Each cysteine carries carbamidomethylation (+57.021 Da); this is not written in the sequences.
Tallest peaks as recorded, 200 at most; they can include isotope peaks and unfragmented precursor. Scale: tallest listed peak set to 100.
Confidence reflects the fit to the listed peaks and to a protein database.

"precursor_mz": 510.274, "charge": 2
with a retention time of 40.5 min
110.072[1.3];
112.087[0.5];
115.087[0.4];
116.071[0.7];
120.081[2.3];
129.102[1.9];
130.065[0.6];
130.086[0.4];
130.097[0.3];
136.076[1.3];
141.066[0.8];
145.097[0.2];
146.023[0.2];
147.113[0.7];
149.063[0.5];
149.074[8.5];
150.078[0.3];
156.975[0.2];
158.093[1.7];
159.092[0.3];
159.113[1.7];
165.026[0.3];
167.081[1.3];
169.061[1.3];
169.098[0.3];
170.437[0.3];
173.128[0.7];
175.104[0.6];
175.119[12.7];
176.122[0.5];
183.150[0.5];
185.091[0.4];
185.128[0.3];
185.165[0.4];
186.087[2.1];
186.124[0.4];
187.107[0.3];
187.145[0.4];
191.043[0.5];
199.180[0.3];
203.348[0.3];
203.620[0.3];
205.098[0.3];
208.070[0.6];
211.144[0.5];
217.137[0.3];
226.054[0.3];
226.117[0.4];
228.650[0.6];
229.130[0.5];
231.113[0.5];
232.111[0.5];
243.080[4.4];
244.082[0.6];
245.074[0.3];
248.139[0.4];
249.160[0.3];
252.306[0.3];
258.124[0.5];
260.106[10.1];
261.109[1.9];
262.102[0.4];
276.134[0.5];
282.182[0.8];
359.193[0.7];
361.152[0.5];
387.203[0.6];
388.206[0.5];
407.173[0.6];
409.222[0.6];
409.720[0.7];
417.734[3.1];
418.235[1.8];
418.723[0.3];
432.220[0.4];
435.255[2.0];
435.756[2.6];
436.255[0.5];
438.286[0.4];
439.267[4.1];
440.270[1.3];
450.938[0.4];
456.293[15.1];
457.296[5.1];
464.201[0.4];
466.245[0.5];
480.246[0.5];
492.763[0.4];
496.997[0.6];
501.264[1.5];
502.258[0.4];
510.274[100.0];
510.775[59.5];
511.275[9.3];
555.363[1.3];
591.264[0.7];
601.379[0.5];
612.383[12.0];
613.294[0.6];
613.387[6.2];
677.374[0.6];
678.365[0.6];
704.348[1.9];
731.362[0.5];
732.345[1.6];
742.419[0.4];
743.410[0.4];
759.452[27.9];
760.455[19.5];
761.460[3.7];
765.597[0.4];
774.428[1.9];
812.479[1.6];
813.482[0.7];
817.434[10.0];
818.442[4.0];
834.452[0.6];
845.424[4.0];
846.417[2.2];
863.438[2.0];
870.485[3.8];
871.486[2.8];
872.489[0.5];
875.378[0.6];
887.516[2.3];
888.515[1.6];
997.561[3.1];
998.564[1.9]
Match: MQFGVPLAR as its M+1 isotope [0.90]
Modifications: none; Chemical formula: C46H75N13O11S; Matched intensity: 36%; Protein match: Glutaryl-CoA dehydrogenase, mitochondrial (GCDH, Q92947); Protein positions: 320-328; Species: Homo sapiens
Assigned peaks: 112.087 is imm. R-NH3, 120.081 is imm. F, 158.093 is y(1)-NH3, 175.119 is y(1), 176.122 is y(1) iso1, 183.150 is internal-PL-CO, 185.128 is internal-LA, 205.098 is internal-FG, 211.144 is internal-PL, 228.650 is y(4)^2, 229.130 is y(2)-NH3, 232.111 is a(2), 243.080 is b(2)-NH3, 244.082 is b(2)-NH3 iso1, 248.139 is internal-QF-CO, 260.106 is b(2), 261.109 is b(2) iso1, 276.134 is internal-QF, 282.182 is internal-PLA, 407.173 is b(3), 439.267 is y(4)-NH3, 440.270 is y(4)-NH3 iso1, 456.293 is y(4), 457.296 is y(4) iso1, 464.201 is b(4), 501.264 is p-NH3^2, 555.363 is y(5), 612.383 is y(6), 613.387 is y(6) iso1, 742.419 is y(7)-NH3, 759.452 is y(7), 760.455 is y(7) iso1, 761.460 is y(7) iso2, 870.485 is y(8)-NH3, 871.486 is y(8)-NH3 iso1, 872.489 is y(8)-NH3 iso2, 887.516 is y(8), 888.515 is y(8) iso1

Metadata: The sample was prepared from Homo sapiens. Peptides were generated by digestion with trypsin. Dissociation method: HCD.